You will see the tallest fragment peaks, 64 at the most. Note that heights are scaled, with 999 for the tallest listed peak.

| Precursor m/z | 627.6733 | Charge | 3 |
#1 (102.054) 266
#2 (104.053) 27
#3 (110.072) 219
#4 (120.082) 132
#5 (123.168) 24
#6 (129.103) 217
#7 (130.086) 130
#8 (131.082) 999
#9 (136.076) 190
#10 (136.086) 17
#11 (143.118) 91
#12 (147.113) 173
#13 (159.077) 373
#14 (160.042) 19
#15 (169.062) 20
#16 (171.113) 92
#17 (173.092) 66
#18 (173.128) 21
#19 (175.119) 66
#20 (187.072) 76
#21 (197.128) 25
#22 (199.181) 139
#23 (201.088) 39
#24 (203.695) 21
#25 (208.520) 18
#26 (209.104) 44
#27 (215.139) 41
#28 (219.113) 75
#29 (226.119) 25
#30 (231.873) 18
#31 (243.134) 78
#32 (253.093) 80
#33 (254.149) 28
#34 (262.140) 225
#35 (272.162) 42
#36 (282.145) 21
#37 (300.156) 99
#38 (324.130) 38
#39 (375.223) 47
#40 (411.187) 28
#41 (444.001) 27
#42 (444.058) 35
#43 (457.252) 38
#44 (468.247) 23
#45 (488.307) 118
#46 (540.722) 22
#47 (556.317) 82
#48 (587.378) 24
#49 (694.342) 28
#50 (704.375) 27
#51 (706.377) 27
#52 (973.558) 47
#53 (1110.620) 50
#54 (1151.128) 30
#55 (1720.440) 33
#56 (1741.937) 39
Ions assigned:
immonium E 102.054
immonium H 110.072
y1-H2O+ 129.103
y1-NH3+ 130.086
a2+ 131.082
GL-CO internal 143.118
y1+ 147.113
b2+ 159.077
EG-H2O internal 169.062
GL internal 171.113
TA internal 173.092
EG internal 187.072
AE internal 201.088
AH internal 209.104
LE-CO internal 215.139
LE internal 243.134
HD internal 253.093
VTA-H2O internal 254.149
y2+ 262.140
VTA internal 272.162
EGL-H2O internal 282.145
EGL internal 300.156
AHD internal 324.130
y3+ 375.223
y4+ 488.307
y5+ 587.378
y9+ 973.558
y10+ 1110.620
Likeliest peptide: SAEGLELAHDVTAVLLDK, 90%
Elemental formula: C82H137N21O29
Mass error: +4.8 ppm
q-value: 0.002
Protein match: P-type Cu(+) transporter (HMPREF9195_02061, A0AA87TE69)
Stretches of unproven order: S1-A2, E3-A8, D10-A13

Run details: Experimental condition: material: cell pellet. The protease used was trypsin. The peptides were measured on Q Exactive.